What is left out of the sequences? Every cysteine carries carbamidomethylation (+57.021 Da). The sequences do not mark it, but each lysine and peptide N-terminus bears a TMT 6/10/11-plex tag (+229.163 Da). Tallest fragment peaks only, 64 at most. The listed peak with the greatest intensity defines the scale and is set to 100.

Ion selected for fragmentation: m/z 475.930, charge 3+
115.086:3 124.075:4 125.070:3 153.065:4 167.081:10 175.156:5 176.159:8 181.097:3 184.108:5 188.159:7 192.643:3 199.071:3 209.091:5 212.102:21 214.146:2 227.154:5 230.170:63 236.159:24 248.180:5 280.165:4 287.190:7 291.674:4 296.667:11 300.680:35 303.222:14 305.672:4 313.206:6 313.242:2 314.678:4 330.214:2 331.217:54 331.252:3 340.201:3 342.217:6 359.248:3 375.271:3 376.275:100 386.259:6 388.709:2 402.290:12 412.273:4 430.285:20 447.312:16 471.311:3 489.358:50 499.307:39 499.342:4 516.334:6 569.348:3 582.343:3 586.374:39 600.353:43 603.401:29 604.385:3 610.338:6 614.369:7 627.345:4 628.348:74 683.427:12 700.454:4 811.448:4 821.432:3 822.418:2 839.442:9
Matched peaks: 376.275 is y1, 489.358 is y2, 603.401 is y3, 700.454 is y4, 331.217 is b1, 430.285 is b2, 359.248 is y1-NH3, 586.374 is y3-NH3, 683.427 is y4-NH3, 342.217 is y4-NH3++, 412.273 is b2-H2O, 499.307 is b3-H3PO4, 628.348 is b4-H3PO4, 839.442 is b6-H3PO4, 303.222 is a1, 402.290 is a2, 184.108 is internal PN-CO, 212.102 is internal PN, 230.170 is intact tag
Top hit: TVS(ph)EPNLK (confidence 99%)
Modifications: phosphorylation on S3; Theoretical neutral mass: 1424.7682 Da; Organism: Homo sapiens; Order not fixed by the main ion series: S3-E4

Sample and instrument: This one is from Homo sapiens. Recorded for this sample: material: biliary tract cancer cells; strain: KKU-100; time: 30 min; extract: Fe(III)-IMAC phosphopeptide enrichment. Proteolysis was carried out with trypsin. The instrument in this experiment was Q Exactive.